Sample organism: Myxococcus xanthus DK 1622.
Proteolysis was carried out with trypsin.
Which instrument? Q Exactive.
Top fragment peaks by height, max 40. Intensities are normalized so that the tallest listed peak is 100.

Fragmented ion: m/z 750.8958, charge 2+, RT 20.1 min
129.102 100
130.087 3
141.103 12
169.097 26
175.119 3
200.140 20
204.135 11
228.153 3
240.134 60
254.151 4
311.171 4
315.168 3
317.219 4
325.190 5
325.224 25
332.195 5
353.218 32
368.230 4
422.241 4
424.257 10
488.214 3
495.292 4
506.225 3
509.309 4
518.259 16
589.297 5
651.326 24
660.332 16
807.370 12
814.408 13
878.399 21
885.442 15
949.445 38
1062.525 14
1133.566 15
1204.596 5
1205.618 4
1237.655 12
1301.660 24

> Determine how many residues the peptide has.
Residue count: 16.

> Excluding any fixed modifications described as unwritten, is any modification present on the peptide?
Yes, the peptide has oxidation on M9.

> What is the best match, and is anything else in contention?
AKPAAIAAM[+15.9949]AAGEQGK
Estimated probability: 0.99

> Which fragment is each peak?
129.102 (y1-H2O+), 240.134 (int PAA), 949.445 (y10+), 353.218 (int PAAI), 169.097 (int PA), 1301.660 (y14+), 651.326 (y14++), 878.399 (y9+), 200.140 (b2+), 518.259 (y5+), 660.332 (y7+), 1133.566 (y12+), 885.442 (y10-CH4SO+), 1062.525 (y11+), 814.408 (y9-CH4SO+), 1237.655 (y14-CH4SO+), 807.370 (y8+), 141.103 (int PA-CO), 204.135 (y2+), 424.257 (int PAAIA), 589.297 (y6+), 1204.596 (y13+), 332.195 (y3+), 422.241 (b5-NH3+), 495.292 (int PAAIAA), 368.230 (b4+), 130.087 (y1-NH3+), 315.168 (y3-NH3+)

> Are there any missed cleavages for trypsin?
No, none.